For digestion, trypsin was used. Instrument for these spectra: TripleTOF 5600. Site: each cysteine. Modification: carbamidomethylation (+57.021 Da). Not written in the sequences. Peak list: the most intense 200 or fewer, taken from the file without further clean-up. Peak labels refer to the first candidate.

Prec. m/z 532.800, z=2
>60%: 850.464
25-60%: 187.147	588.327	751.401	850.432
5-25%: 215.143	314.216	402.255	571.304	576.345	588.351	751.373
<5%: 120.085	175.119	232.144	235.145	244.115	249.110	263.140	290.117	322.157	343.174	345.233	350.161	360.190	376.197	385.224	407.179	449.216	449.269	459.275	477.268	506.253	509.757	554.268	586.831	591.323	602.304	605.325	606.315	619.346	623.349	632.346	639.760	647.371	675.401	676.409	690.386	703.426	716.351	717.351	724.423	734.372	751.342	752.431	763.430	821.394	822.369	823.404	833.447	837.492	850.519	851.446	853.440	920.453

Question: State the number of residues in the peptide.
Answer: 9 amino acid residues.

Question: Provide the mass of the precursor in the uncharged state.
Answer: 1063.585 Da, i.e. (m/z − 1.00728) × 2.

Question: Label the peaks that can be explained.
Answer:
y_1+ +R	175.119
y_2+ +G	232.144
y_4+ +GI	402.255
y_5+ +W	588.327
y_6+ +Y	751.401
y_6++	376.197
y_7+ +V	850.464
b_2+ +TI	215.143
b_4+ +VY	477.268
b_7+ +WGI	833.447
y_4-NH3+	385.224
y_5-NH3+	571.304
y_6-NH3+	734.372
a_2+	187.147
VY-CO internal	235.145
VY internal	263.140
VYW internal	449.216

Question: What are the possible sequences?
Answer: TIVYWGIGR
P(correct): 0.99
Other possibilities: -

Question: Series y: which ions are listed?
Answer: y1, y2, y4, y5, y6 and y7.

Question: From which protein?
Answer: DNA mismatch repair protein Msh6 (MSH6, P52701), residues 966 to 974.

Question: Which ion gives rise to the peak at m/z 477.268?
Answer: m/z 477.268 = b_4+; the first 4 residues (TIVY), charge 1+.

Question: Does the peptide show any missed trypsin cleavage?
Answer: None.